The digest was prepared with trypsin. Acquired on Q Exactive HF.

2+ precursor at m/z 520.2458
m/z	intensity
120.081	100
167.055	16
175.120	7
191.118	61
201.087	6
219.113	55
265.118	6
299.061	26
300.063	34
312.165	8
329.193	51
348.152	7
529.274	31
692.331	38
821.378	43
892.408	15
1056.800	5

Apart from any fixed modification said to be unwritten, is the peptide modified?
No, none to report.

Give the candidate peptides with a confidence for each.
FAEYAEPGR [99%]

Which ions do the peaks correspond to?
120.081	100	imm F
167.055	16	unassigned
175.120	7	y1
191.118	61	a2
201.087	6	int AE
219.113	55	b2
265.118	6	unassigned
299.061	26	unassigned
300.063	34	unassigned
312.165	8	y3-NH3
329.193	51	y3
348.152	7	b3
529.274	31	y5
692.331	38	y6
821.378	43	y7
892.408	15	y8
1056.800	5	unassigned

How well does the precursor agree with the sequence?
Theoretical m/z 520.2458; mass error 0.0 ppm.